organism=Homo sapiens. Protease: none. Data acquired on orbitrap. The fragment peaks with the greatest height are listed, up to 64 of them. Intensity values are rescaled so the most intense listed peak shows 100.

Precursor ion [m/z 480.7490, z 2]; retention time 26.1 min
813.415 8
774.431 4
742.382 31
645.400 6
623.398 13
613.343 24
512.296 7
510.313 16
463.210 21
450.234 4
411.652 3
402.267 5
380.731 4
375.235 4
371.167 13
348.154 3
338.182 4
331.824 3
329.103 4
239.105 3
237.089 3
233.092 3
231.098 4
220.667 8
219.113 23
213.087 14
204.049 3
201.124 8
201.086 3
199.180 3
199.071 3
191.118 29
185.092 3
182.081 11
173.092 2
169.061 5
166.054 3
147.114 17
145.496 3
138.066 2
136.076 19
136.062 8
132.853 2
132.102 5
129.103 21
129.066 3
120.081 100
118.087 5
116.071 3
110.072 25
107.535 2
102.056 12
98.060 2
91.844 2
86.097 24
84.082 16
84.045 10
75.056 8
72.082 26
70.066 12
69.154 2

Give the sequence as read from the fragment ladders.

Precursor record: m/z 480.7490 | charge 2+ | neutral mass 959.483 Da.

y series from the C-terminal end, starting value H2O + H+ (19.018):
y1 118.087: +99.069 = V
y3 375.235: +257.148 = a gap that fits E + K, or R + T (order open)
y4 512.296: +137.061 = H
y5 613.343: +101.047 = T
y6 742.382: +129.039 = E
y7 813.415: +71.033 = A
Last y -> MH+ (whole peptide): 147.08 = F

b series, N-terminal residue first, counted from a proton (1.007):
b2 219.113: +218.106 = a gap that fits A + F (order open)
b3 348.154: +129.041 = E

Putting the steps together: FAETH{257.148}V. This is not a full sequence.

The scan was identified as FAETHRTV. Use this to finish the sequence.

The gap of 257.148 is RT, calculated 257.149.
Peptide mass: 959.482 Da (calculated).

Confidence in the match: 0.99
Explained peaks: 120.081 Imm-F, 742.382 y6, 191.118 a2, 72.082 Imm-V, 110.072 Imm-H, 613.343 y5, 219.113 b2, 213.087 ET-H2O internal, 102.056 Imm-E, 84.045 Imm-E-H2O, 813.415 y7, 201.124 y2-H2O, 512.296 y4, 118.087 y1, 231.098 ET internal, 375.235 y3, 348.154 b3, 201.086 AE internal, 173.092 AE-CO internal